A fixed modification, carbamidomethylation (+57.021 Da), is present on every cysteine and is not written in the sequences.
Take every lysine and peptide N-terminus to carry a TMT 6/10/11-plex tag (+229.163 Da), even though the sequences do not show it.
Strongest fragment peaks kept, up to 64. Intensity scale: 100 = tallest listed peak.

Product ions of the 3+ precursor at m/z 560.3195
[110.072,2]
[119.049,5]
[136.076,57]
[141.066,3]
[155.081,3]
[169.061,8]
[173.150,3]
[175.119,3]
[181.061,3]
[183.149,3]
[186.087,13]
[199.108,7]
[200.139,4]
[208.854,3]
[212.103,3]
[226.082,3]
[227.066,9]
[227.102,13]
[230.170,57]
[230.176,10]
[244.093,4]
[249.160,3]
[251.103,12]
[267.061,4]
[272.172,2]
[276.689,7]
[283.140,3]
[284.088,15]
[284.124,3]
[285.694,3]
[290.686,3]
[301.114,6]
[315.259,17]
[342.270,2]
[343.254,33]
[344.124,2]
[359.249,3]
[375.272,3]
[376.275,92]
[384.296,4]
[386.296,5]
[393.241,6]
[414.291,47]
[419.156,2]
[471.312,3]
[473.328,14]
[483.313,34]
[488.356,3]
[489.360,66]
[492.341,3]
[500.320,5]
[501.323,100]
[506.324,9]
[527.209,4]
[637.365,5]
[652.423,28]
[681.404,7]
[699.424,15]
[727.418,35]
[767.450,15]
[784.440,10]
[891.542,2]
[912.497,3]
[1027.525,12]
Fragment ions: 376.28: y1 | 489.36: y2 | 652.42: y3 | 767.45: y4 | 343.25: b1 | 414.29: b2 | 501.32: b3 | 727.42: b5 | 784.44: b6 | 912.50: b7 | 1027.53: b8 | 359.25: y1-NH3 | 483.31: b3-H2O | 315.26: a1 | 386.30: a2 | 473.33: a3 | 699.42: a5 | 186.09: internal GQ | 199.11: internal PE-CO | 227.10: internal PE | 244.09: internal QD | 284.12: internal PEG | 301.11: internal GQD | 527.21: internal PEGQD | 136.08: imm Y | 230.17: cleaved tag
Peptide call: IASPEGQDYLK (99%)
Modified residues: only the fixed ones
Precursor mass error: +1.4 ppm
Matched intensity: 80%
Cleavages seen: 9 of 10
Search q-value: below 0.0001
Protein: RNA-splicing ligase RtcB homolog (RTCB, Q9Y3I0)
Protein positions: 298-308
Order not shown by the fragments: P4-E5

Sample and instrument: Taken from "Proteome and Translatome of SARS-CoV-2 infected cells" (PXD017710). Species sampled: Homo sapiens. Sample details: run type: fraction series; material: cells; fraction: 3. Enzymatic digestion was performed using trypsin. Acquisition: HCD on Q Exactive HF.